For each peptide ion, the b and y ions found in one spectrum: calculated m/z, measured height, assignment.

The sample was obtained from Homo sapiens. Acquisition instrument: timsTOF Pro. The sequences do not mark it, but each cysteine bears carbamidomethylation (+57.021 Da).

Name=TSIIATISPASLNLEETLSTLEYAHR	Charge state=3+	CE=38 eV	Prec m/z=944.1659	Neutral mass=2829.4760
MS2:
302.171 / 798 = b(3), 383.215 / 127 = y(3), 415.255 / 416 = b(4), 486.292 / 306 = b(5)
546.278 / 774 = y(4), 587.340 / 231 = b(6), 675.321 / 335 = y(5), 700.424 / 699 = b(7)
787.456 / 729 = b(8), 788.405 / 58 = y(6), 838.418 / 589 = y(14)(2+), 889.453 / 566 = y(7)
894.960 / 566 = y(15)(2+), 938.476 / 277 = y(16)(2+), 976.485 / 491 = y(8), 1022.521 / 1000 = y(18)(2+)
1066.037 / 474 = y(19)(2+), 1089.569 / 312 = y(9), 1122.579 / 751 = y(20)(2+), 1173.103 / 422 = y(21)(2+)
1190.616 / 289 = y(10), 1208.621 / 347 = y(22)(2+)

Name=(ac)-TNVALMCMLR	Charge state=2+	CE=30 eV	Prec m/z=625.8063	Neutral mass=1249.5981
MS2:
258.108 / 889 = b(2), 357.177 / 502 = b(3), 428.214 / 368 = b(4), 823.399 / 461 = y(6)
832.369 / 175 = b(7), 894.436 / 662 = y(7), 993.504 / 1000 = y(8)

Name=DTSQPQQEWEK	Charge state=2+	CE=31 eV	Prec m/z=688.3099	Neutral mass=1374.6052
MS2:
432.173 / 974 = b(4), 462.235 / 846 = y(3), 591.277 / 598 = y(4), 719.336 / 1000 = y(5)
944.447 / 436 = y(7), 1072.506 / 658 = y(8)

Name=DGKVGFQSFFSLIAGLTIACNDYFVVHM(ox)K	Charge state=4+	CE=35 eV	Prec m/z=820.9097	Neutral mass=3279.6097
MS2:
400.219 / 417 = b(4), 431.207 / 626 = y(3), 530.276 / 1000 = y(4), 600.788 / 817 = b(11)(2+)
604.309 / 669 = b(6), 629.344 / 78 = y(5), 657.330 / 843 = b(12)(2+), 732.367 / 278 = b(7)
776.412 / 705 = y(6), 807.376 / 591 = y(13)(2+), 892.429 / 322 = y(15)(2+), 939.476 / 713 = y(7)
966.468 / 78 = b(9), 1200.568 / 774 = b(11)

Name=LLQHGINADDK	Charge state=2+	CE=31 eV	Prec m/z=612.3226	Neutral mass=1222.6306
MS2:
355.234 / 725 = b(3), 377.167 / 449 = y(3), 448.204 / 633 = y(4), 492.293 / 707 = b(4)
549.314 / 771 = b(5), 562.247 / 1000 = y(5), 662.398 / 495 = b(6), 732.352 / 578 = y(7)
847.478 / 92 = b(8), 869.411 / 633 = y(8), 962.505 / 83 = b(9), 1077.532 / 330 = b(10)